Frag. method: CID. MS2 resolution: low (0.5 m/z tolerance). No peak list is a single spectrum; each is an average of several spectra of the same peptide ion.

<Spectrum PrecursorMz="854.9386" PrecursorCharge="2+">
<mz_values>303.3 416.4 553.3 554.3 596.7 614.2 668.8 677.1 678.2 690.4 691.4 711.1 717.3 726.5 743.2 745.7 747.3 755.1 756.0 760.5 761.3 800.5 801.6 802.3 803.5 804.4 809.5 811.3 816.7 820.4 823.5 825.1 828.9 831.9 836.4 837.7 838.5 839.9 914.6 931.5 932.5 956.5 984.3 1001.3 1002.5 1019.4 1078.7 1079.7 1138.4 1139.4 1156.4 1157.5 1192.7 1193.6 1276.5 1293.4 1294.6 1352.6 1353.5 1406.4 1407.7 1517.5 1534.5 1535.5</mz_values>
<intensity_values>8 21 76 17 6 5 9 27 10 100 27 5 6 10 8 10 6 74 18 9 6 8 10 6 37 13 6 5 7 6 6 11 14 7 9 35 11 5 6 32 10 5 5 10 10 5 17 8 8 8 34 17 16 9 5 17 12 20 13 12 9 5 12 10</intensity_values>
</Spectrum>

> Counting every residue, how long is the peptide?
The peptide has 14 residues.

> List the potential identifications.
SIGVC(+57.02)NFQIHHLQR
Confidence in the match: 0.99

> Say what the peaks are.
690.4 y5, 553.3 y4, 755.1 y12++, 803.5 y6, 1156.4 b10, 931.5 y7, 677.1 y10++, 691.4 y5 iso1, 416.4 y3, 1352.6 y10, 1157.5 b10 iso1, 554.3 y4 iso1, 1078.7 y8, 1293.4 b11, 1192.7 y9, 1353.5 y10 iso1, 804.4 y6 iso1, 1534.5 b13, 1294.6 b11 iso1, 726.5 y11++, 932.5 y7 iso1, 1535.5 b13 iso1, 1193.6 y9 iso1, 1138.4 b10-H2O, 303.3 y2, 1079.7 y8 iso1, 914.6 y7-NH3, 596.7 y9++, 811.3 y13++, 614.2 b6-NH3, 1019.4 b9, 1276.5 b11-NH3

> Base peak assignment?
Assignment for m/z 690.4: y5, i.e. the last 5 residues (HHLQR), charge 1+.

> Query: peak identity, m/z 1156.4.
m/z 1156.4 is b10: the first 10 residues (SIGVCNFQIH), charge 1+.

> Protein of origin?
Methylglyoxal reductase DkgA (dkgA, Q46857), residues 134 to 147.